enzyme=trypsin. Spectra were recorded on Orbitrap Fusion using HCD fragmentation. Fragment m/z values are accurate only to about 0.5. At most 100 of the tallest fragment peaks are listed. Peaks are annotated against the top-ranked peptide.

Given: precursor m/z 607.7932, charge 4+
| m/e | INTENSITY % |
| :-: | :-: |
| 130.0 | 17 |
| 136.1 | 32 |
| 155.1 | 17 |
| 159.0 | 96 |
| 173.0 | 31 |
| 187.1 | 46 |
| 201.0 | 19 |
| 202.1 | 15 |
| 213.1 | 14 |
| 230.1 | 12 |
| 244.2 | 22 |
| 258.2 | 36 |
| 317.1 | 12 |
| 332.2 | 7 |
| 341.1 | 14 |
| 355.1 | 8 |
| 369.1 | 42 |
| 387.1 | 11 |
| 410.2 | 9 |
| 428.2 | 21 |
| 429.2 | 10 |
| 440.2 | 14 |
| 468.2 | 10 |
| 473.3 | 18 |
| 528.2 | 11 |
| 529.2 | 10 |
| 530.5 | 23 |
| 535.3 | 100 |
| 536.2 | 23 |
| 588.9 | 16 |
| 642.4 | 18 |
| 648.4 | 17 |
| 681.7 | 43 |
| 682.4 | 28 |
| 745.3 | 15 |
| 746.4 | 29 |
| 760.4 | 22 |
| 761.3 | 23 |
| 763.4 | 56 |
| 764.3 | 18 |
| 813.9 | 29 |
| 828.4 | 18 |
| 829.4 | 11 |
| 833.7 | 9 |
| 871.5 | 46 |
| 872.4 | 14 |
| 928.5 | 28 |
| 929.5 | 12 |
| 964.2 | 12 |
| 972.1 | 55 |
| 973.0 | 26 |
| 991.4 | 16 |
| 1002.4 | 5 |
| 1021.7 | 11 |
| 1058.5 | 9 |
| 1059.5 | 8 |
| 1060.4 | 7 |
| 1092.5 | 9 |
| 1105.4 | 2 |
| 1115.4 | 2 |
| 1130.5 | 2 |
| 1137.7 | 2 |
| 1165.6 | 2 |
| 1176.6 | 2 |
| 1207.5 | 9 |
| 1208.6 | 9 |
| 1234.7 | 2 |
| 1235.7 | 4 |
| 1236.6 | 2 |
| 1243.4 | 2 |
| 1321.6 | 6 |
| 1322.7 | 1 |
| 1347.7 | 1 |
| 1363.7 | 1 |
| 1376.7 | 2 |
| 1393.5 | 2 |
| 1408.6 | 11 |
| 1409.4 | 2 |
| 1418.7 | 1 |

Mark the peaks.
  535.3 y5
  1176.6 y10
  588.9 y10++
  763.4 y12++
  813.9 y13++
  871.5 y14++
  928.5 y15++
  972.1 y16++
  648.4 y16+++
  1021.7 y17++
  201.0 b2
  387.1 b3
  130.0 y1-NH3
  760.4 y7-H2O
  1105.4 y18-H2O++
  369.1 b3-H2O
  173.0 a2
  468.2 b4-H2O or y8++
  681.7 y17+++ or y11++
  136.1 immonium Y
  159.0 immonium W
  536.2 y5 isotope

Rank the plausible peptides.
EAWVSNDTYWELRKDPGFSK 99%